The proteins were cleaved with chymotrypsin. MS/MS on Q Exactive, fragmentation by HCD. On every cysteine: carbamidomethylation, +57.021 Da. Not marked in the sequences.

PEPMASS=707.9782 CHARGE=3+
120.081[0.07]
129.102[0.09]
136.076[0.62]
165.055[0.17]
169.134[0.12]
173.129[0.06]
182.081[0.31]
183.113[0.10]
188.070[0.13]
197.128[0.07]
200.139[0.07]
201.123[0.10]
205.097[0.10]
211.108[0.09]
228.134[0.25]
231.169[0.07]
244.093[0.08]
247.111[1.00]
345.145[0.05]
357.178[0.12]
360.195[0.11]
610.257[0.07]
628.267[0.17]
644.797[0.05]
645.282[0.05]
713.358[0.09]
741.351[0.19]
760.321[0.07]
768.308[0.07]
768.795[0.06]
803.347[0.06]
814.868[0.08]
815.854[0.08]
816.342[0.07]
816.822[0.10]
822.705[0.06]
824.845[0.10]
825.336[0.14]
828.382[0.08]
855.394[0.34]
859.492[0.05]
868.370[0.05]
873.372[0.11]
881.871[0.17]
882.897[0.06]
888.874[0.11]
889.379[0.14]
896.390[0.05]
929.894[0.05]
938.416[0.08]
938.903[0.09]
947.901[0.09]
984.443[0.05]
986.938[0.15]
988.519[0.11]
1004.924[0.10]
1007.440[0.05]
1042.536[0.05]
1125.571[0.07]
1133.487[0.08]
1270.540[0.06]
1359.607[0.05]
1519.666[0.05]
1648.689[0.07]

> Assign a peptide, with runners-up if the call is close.
INECDSDYHEERTILPM
Reliability: very high
Also possible: none

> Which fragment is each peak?
y(2) 247.111; y(3) 360.195; y(8) 988.519; y(9) 1125.571; y(15)++ 947.901; y(16)++ 1004.924; b(2) 228.134; b(3) 357.178; b(13)++ 825.336; b(14)++ 881.871; b(15)++ 938.416; b(16)++ 986.938; y(15)-H2O++ 938.903; b(2)-NH3 211.108; b(13)-NH3++ 816.822; b(15)-NH3++ 929.894; a(2) 200.139; internal NE 244.093; immonium Y 136.076

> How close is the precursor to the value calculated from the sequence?
The theoretical m/z is 707.9787, which gives an error of -0.7 ppm.

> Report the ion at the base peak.
That peak, m/z 247.111, is y(2): the last 2 residues (PM), charge 1+.

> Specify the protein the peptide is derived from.
Ubiquitin carboxyl-terminal hydrolase 9X (USP9X, Q93008), residues 861 to 877.